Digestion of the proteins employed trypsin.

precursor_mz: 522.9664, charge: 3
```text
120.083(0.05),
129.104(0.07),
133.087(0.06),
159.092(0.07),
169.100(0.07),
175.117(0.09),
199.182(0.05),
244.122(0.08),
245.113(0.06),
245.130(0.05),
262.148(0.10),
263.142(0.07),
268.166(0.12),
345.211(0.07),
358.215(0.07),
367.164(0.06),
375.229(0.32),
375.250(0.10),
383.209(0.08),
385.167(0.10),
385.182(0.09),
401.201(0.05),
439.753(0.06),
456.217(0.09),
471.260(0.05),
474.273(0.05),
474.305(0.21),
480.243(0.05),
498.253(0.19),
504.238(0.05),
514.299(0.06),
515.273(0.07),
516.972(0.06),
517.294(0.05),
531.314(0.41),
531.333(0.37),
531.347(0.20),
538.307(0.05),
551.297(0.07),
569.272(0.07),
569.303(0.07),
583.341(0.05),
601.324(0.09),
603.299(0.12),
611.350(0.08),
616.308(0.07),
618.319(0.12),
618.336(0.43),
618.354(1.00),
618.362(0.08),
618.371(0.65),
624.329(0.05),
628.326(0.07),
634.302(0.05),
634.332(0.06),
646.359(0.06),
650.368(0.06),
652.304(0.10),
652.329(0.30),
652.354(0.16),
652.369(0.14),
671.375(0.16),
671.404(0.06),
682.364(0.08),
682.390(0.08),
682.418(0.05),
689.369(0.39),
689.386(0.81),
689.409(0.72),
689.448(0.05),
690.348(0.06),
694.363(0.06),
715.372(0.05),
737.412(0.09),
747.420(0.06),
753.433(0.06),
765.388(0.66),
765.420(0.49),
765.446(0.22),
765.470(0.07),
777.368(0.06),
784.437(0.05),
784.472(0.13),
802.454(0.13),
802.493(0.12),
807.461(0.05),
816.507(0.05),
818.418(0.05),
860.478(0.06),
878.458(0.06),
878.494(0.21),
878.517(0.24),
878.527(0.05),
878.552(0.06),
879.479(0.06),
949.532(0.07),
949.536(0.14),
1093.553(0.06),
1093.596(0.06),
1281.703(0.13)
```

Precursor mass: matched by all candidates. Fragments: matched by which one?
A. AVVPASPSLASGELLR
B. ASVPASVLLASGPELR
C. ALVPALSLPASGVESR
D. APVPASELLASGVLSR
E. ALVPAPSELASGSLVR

APVPASELLASGVLSR, option D. Tally of matched b and y ions: 1 for A, 2 for B, 2 for C, 16 for D and 10 for E.

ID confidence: very high
Assigned peaks: 169.100 b2 | 175.117 y1 | 262.148 y2 | 268.166 b3 | 358.215 y3-17 | 375.229 y3 | 401.201 int. ASEL | 474.305 y4 | 498.253 int. PASEL | 514.299 y5-17 | 516.972 precursor-18(3+) | 517.294 precursor-17(3+) | 531.333 y5 | 601.324 y6-17 | 618.354 y6 | 634.332 b7-18 | 650.368 y13(2+) | 652.329 b7 | 671.375 y7-18 | 689.386 y7 | 765.420 b8 | 784.472 y8-18 | 802.493 y8 | 860.478 b9-18 | 878.494 b9 | 949.536 b10 | 1093.596 b12 | 1281.703 y13-18